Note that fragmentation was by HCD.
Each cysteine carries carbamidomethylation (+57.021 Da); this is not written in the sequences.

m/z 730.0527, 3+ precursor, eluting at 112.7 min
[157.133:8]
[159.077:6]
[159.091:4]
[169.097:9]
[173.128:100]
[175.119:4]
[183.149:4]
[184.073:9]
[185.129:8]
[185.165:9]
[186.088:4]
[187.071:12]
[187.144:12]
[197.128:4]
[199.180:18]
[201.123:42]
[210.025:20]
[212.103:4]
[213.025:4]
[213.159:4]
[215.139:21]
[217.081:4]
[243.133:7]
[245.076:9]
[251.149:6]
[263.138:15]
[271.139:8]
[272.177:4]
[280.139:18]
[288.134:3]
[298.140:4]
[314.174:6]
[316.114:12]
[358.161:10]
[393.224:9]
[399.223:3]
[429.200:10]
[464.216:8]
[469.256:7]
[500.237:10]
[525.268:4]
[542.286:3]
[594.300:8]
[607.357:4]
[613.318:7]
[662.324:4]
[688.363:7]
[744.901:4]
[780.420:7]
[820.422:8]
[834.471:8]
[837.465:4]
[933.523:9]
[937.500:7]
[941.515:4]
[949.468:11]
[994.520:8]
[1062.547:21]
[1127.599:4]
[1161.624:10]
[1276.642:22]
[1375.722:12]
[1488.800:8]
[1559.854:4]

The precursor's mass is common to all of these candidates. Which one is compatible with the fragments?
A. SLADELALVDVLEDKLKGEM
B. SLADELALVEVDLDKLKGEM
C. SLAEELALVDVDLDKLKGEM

Option A, SLADELALVDVLEDKLKGEM.

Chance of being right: 99%
Ions assigned: 157.133 int LA-CO | 159.077 int AD-CO | 173.128 a2 | 185.129 int LA | 185.165 int LV-CO | 187.071 int AD | 201.123 b2 | 213.159 int LV | 215.139 int EL-CO | 217.081 int DE-CO | 243.133 int EL | 245.076 int DE | 314.174 int ELA | 316.114 int ADE | 358.161 int DEL | 399.223 int ALVD | 429.200 int LADE | 464.216 y4 | 688.363 y12 2+ | 744.901 y13 2+ | 780.420 y14 2+ | 820.422 y7 | 949.468 y8 | 994.520 y18 2+ | 1062.547 y9 | 1161.624 y10 | 1276.642 y11 | 1375.722 y12 | 1488.800 y13 | 1559.854 y14